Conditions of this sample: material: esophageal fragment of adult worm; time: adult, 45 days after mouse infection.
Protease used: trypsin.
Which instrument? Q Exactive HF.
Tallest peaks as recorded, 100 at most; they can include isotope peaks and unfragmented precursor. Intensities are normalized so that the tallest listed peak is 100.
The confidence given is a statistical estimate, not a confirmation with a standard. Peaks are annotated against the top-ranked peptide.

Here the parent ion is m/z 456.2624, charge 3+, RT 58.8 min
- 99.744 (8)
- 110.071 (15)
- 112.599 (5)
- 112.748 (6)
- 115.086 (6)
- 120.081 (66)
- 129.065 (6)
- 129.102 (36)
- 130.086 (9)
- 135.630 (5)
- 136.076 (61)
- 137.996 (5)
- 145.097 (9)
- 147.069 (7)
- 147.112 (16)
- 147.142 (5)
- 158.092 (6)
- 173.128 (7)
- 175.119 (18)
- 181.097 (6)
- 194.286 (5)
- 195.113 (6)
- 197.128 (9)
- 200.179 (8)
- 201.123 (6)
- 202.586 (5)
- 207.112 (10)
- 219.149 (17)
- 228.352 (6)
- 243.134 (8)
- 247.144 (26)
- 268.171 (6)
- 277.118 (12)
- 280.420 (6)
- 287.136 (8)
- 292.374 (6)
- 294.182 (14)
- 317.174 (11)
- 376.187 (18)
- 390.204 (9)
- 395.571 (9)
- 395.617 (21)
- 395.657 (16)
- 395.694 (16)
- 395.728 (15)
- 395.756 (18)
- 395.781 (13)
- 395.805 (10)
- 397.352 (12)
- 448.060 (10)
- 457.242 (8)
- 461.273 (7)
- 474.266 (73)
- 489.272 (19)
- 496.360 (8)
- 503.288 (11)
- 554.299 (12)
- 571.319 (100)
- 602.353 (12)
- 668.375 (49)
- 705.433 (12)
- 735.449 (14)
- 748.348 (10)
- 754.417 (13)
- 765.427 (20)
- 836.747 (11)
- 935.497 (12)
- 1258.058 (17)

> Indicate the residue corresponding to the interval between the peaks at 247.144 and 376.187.
The residue mass of glutamate (E) is 129.043, which matches the gap of 129.043.

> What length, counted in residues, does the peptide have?
The peptide is 12 residues long.

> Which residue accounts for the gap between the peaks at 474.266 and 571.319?
A residue mass of 97.053, that of proline (P), matches the observed gap of 97.053.

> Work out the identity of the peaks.
m/z 175.119: y1 +R
m/z 474.266: y4 +PTT
m/z 571.319: y5 +P
m/z 668.375: y6 +P
m/z 765.427: y7 +P
m/z 247.144: b2 +VF
m/z 376.187: b3 +E
m/z 489.272: b4 +I
m/z 602.353: b5 +L
m/z 158.092: y1-NH3
m/z 554.299: y5-NH3
m/z 219.149: a2
m/z 461.273: a4
m/z 195.113: internal-PP
m/z 243.134: internal-EI
m/z 277.118: internal-FE
m/z 390.204: internal-FEI
m/z 503.288: internal-FEIL
m/z 120.081: F immonium

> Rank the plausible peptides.
VFEILPPPPTTR
Conf.: very strong, 99%

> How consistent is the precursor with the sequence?
The mass error is -0.2 ppm, as the calculated m/z is 456.2625.

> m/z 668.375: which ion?
m/z 668.375 is y6: the last 6 residues (PPPTTR), charge 1+.